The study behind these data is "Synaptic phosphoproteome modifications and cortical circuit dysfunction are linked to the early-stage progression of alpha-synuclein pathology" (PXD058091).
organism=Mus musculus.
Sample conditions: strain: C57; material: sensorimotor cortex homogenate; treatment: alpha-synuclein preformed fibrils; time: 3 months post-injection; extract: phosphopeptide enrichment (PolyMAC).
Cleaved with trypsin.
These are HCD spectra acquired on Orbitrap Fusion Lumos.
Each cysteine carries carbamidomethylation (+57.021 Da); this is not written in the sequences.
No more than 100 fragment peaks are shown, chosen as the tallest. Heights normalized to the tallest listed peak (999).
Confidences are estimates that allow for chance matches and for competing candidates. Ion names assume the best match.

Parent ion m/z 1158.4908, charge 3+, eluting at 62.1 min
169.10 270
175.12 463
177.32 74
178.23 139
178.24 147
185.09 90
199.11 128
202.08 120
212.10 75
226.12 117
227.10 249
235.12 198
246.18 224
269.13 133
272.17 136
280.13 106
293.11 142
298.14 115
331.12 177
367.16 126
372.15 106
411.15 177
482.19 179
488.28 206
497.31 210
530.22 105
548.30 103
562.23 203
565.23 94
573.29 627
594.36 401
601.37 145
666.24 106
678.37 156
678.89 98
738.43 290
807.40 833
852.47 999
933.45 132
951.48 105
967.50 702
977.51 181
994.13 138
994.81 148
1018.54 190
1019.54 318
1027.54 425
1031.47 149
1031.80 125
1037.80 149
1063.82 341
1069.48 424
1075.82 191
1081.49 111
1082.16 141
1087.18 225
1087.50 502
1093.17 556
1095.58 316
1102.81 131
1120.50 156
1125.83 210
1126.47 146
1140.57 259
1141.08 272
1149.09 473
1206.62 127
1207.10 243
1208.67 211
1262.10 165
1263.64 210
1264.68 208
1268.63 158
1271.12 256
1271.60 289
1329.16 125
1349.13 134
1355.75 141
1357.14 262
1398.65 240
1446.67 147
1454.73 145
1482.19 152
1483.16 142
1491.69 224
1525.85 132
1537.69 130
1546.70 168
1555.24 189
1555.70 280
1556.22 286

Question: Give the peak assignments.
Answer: 175.12 (y1 +R); 488.28 (y4 +AIE); 601.37 (y5 +L); 738.43 (y6 +H); 852.47 (y7 +N); 967.50 (y8 +D); 1095.58 (y9 +K); 548.30 (y9++); 1208.67 (y10 +L); 1355.75 (y11 +F); 678.37 (y11++); 1525.85 (y13 +AV); 1027.54 (y17++); 1149.09 (y19++ +QD); 1271.12 (y21++ +ED); 1357.14 (y23++ +GD); 169.10 (b2 +AP); 298.14 (b3 +E); 1018.54 (y17-H2O++); 1140.57 (y19-NH3++); 1262.10 (y21-H2O++); 1398.65 (y24-H3PO4++); 280.13 (b3-H2O); 367.16 (b4-H3PO4); 482.19 (b5-H3PO4); 1125.83 (parent-H3PO4+++); 372.15 (int QDQ)

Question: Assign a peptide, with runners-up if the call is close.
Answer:
1. APES[Phospho]DT[Phospho]GDEDQDQERDAVFLKDNHLAIER	confident, 99%

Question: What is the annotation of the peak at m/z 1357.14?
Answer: What appears at m/z 1357.14 is y23++, namely the last 23 residues (GDEDQDQERDAVFLKDNHLAIER), charge 2+.

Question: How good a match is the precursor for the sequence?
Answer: With a calculated m/z of 1158.4892, the error comes to +1.4 ppm.